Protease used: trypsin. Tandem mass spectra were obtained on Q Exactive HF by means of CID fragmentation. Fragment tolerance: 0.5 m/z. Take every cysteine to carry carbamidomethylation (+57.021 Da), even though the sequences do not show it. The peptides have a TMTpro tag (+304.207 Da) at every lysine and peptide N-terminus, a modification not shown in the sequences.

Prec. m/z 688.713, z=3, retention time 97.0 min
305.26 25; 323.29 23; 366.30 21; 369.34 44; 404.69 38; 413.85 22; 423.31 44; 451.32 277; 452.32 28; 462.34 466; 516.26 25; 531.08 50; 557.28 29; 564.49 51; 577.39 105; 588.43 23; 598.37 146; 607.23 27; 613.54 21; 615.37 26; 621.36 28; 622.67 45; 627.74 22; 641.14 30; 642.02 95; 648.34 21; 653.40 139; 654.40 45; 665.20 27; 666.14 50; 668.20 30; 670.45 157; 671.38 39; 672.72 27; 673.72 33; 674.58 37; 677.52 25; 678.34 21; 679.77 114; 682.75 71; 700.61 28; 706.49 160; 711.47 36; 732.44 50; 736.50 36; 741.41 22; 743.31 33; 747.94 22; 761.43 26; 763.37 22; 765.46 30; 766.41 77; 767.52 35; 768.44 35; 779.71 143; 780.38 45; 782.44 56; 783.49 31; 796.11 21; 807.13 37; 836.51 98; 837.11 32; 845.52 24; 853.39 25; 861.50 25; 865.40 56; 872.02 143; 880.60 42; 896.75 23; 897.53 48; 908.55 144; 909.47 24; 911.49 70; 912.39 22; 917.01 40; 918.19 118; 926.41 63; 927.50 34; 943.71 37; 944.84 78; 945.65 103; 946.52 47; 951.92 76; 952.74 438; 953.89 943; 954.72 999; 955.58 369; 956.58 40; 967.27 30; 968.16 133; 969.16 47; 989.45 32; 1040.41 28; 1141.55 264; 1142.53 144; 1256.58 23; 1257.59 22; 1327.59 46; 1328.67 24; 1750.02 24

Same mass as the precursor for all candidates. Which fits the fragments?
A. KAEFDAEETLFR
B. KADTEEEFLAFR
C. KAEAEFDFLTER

B; KADTEEEFLAFR. Number of matched b and y ions: 10 for A, 17 for B and 11 for C.

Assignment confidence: 0.99
Ion assignments:
y5: 653.40
y6: 782.44
y7: 911.49
y8: 1040.41
y9: 1141.55
y10: 1256.58
y11: 1327.59
b3^2+: 462.34
b5^2+: 577.39
b6^2+: 642.02
b7^2+: 706.49
b8^2+: 779.71
b9^2+: 836.51
b10^2+: 872.02
b11^2+: 945.65
y5 isotope: 654.40
y6 isotope: 783.49
y7 isotope: 912.39
y9 isotope: 1142.53
y10 isotope: 1257.59
y11 isotope: 1328.67